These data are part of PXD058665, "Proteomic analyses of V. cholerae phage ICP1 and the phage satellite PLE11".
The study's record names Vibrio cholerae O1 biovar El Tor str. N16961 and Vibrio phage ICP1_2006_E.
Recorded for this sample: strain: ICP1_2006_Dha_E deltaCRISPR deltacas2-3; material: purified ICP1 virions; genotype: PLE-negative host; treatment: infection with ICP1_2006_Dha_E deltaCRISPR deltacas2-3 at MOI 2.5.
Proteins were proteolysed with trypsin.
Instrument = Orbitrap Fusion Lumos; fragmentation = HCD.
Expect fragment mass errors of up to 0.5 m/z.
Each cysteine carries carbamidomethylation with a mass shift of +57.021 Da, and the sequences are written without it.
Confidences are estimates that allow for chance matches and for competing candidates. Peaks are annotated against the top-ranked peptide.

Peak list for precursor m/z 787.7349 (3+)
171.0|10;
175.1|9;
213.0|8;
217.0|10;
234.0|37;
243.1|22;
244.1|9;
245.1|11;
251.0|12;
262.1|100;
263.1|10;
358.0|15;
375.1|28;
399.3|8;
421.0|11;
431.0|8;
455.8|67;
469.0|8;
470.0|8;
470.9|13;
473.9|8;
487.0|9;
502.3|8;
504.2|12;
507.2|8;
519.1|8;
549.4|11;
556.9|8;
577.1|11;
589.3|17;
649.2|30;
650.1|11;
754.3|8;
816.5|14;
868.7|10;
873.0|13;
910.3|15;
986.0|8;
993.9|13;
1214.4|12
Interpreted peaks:
175.1 y(1)
234.0 a(2)
245.1 y(2)-NH3 or b(2)-NH3
262.1 y(2) or b(2)
358.0 b(3)-NH3
375.1 b(3)
455.8 y(7)^2
504.2 b(4)
556.9 y(9)^2
589.3 a(5)
816.5 y(14)^2
873.0 y(15)^2
910.3 y(7)
993.9 y(17)^2
Top candidate: NFLELLGVFSESN[Deamidated]TRYIDSR - 90%
Mods: deamidation on N13 | Error: +7.6 ppm | Explained intensity: 56% | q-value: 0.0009 | Measured neutral mass: 2360.183 Da | Order taken from the database: N1-L3, G7-E11, S12-N13, T14-S19